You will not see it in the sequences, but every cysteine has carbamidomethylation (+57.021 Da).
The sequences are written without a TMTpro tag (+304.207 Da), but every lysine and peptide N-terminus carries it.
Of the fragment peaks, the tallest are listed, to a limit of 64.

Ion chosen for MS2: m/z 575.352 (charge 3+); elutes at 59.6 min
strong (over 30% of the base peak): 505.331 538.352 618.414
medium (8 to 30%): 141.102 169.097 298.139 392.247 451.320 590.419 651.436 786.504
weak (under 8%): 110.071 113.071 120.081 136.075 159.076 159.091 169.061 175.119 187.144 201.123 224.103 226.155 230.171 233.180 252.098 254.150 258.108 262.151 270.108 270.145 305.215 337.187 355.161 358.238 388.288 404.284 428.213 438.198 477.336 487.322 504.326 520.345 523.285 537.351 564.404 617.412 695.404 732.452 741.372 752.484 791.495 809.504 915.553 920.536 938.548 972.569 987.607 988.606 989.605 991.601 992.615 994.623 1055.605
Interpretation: SLIPAEGTLSK (very strong, 99%)
PTMs: only the fixed ones; Formula: C65[13C]14H136N14[15N]4O23; Theoretical neutral mass: 1723.0377 Da; Bond coverage: 9 of 10; Protein's organism: Homo sapiens; Precursor neutral mass: 1723.034 Da
Annotation:
y1+: 451.320
y2+: 538.352
y3+: 651.436
y4+: 752.484
y5+: 809.504
y6+: 938.548
b1+: 392.247
b2+: 505.331
b3+: 618.414
b5+: 786.504
b6+: 915.553
b7+: 972.569
y2-H2O+: 520.345
y5-H2O+: 791.495
y6-H2O+: 920.536
b2-H2O+: 487.322
b8-H2O+: 1055.605
a2+: 477.336
a3+: 590.419
int(PA-CO): 141.102
int(GT): 159.076
int(PA): 169.097
int(LS): 201.123
int(AEG): 258.108
int(PAE): 298.139
int(PAEG): 355.161
tag ion: 305.215

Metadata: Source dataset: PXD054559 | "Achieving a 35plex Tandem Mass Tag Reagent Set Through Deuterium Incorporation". The origin of the sample is Homo sapiens. The sample: material: cells. For digestion, trypsin was used. Fragmentation | HCD.